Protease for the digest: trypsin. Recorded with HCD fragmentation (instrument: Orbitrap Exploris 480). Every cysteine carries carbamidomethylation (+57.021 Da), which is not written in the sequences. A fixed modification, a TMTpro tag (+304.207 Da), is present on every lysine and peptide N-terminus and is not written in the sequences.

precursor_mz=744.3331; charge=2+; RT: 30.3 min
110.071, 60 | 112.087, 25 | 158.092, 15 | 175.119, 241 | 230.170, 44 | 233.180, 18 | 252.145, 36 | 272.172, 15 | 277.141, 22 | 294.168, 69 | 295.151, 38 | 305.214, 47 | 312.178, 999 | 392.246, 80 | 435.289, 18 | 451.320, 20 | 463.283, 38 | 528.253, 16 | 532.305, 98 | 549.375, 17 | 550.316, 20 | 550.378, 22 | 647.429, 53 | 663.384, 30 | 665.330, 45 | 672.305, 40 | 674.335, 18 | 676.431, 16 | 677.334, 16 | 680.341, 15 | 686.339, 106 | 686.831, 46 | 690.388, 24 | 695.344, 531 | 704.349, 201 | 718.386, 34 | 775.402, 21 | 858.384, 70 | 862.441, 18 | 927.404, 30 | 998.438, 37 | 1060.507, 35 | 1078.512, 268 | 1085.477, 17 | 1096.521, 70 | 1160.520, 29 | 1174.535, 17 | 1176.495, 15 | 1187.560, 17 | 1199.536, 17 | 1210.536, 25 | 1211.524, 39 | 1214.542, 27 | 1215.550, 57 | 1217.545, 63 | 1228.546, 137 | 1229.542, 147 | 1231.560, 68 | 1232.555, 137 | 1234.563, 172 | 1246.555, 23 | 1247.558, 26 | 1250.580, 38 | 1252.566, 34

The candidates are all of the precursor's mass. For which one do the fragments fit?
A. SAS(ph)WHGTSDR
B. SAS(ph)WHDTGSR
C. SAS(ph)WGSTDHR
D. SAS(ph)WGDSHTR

Select C (SAS(ph)WGSTDHR).

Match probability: 99%
Matched peaks: y2 312.178, p-H3PO4++ 695.344, b8-H3PO4 1078.512, y1 175.119, b3-H3PO4 532.305, b1 392.246, y7 858.384, y2-H2O 294.168, Imm-H 110.071, whole tag 305.214, y6 672.305, y2-NH3 295.151, b2 463.283, y9-H3PO4 998.438, b4-H3PO4 718.386, y8-H3PO4 927.404, Imm-R-NH3 112.087, b5-H3PO4 775.402, a2 435.289, b6-H3PO4 862.441, y4 528.253, b8 1176.495, y1-NH3 158.092